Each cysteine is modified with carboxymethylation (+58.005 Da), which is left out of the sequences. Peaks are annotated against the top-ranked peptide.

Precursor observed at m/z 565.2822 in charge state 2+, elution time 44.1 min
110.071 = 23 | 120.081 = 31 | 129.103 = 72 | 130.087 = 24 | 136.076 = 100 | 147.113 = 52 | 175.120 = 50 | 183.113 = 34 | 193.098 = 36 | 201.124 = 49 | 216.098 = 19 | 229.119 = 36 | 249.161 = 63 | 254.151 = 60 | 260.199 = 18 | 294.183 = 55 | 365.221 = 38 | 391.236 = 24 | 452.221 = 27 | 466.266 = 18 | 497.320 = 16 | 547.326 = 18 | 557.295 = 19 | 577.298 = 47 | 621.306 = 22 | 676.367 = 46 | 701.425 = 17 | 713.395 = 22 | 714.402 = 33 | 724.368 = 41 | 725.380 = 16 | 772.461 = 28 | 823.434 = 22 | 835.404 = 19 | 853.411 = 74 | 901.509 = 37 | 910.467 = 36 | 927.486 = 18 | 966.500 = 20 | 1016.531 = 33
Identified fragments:
175.120	y1 +R
724.368	y6
853.411	y7 +E
966.500	y8 +L
835.404	y7-H2O
249.161	a2
136.076	Imm-Y
First choice: YLESYDAIR
How sure: 0.90
Other candidates: -
Modified residues: none; Calculated mass: 1128.5451 Da; Mass error: +4.2 ppm; Share of listed intensity explained: 26%; Backbone bonds with an ion: 4 of 8; Neutral mass: 1128.550 Da; Order not fixed by the main ion series: S4-I8

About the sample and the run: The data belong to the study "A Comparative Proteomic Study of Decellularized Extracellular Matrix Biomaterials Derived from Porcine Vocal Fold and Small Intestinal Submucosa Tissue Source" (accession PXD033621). Sample origin: Sus scrofa. Cleaved with trypsin. Mass spectrometer used: Orbitrap Fusion.